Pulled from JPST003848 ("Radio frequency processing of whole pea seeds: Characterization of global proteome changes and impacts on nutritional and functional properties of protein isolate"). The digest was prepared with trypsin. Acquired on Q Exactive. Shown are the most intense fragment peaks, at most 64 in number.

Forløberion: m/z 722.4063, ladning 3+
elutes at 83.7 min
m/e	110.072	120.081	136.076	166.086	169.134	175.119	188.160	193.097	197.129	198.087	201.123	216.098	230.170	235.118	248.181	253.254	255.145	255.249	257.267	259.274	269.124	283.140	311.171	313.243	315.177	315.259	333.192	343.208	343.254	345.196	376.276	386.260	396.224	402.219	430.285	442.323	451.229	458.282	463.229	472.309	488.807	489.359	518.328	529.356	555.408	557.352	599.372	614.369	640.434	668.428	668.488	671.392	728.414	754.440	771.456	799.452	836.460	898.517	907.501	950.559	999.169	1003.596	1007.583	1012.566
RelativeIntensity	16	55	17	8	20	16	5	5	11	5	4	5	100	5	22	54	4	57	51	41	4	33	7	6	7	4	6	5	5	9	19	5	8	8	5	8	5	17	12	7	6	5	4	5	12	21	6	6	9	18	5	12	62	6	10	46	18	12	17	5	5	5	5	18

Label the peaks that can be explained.
whole tag at 230.17; b(5) at 728.41; imm(F) at 120.08; b(6) at 799.45; b(3) at 557.35; y(8) at 836.46; b(9) at 1012.57; imm(Y) at 136.08; y(9) at 907.50; b(2) at 458.28; y(1) at 175.12; b(4) at 671.39; b(7) at 898.52; a(6) at 771.46; b(1) at 345.20; a(2) at 430.29; a(3) at 529.36; internal GAS at 216.10; internal GAS-H2O at 198.09

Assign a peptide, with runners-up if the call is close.
[TMT6plex]-DLVNGAVGGFVAGASILGYR
Match confidence: 99%
Other candidates: none

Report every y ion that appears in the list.
y1, y8 and y9.

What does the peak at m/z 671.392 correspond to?
For m/z 671.392, the assignment is b(4): the first 4 residues (DLVN), charge 1+.